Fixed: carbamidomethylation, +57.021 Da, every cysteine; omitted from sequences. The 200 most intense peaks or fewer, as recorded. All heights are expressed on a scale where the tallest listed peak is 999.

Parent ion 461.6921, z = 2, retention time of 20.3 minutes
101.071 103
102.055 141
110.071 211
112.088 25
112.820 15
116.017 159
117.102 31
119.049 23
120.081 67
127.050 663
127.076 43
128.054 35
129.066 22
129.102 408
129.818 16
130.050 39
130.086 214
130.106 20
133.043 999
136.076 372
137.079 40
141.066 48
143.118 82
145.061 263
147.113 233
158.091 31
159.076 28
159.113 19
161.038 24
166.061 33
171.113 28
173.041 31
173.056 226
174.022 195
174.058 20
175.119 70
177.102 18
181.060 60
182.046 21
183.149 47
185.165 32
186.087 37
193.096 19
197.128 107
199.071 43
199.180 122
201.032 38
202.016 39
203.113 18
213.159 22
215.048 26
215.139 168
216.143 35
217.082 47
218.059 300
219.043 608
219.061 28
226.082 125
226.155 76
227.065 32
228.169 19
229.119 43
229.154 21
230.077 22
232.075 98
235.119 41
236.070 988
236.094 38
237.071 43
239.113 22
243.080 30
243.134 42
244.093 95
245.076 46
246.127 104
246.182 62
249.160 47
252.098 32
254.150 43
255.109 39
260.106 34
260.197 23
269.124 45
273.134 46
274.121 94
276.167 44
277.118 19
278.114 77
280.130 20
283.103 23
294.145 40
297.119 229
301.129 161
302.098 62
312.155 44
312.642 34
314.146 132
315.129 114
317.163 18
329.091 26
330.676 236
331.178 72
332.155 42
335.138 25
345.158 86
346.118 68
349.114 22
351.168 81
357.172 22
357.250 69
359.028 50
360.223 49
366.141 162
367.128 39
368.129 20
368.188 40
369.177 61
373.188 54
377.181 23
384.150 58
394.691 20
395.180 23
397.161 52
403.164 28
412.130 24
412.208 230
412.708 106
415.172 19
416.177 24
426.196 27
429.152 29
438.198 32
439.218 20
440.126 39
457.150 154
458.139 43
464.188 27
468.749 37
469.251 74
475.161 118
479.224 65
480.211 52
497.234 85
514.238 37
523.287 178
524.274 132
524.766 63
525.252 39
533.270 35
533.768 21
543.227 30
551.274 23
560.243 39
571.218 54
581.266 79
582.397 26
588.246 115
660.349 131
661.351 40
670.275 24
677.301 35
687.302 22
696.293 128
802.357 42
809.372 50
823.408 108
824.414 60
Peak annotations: 102.055 a1, 133.043 imm C(cam), 218.059 y2-H2O, 219.061 y2-H2O isotope, 226.082 b2-H2O, 227.065 b2-NH3, 236.070 y2, 237.071 y2 isotope, 244.093 b2, 297.119 b3-H2O, 315.129 b3, 335.138 y3, 457.150 b4-H2O, 458.139 b4-NH3, 475.161 b4, 571.218 b5-NH3, 588.246 b5
Top hit: ENACLVCG - secure, 98%
Monoisotopic mass: 921.3684 Da
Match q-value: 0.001
Source protein: Uncharacterized protein si:ch1073-126c3.2 (si:ch1073-126c3.2, A0A1S3SDM0)
Location: 213-220
Precursor neutral mass: 921.370 Da
Residues whose order the peaks leave open: E1-N2, C7-G8

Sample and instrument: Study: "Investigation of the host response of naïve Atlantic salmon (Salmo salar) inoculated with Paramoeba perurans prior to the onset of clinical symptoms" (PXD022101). Species: Salmo salar. Sample details: material: blood serum. Cleaved with trypsin. These are HCD spectra acquired on Q Exactive.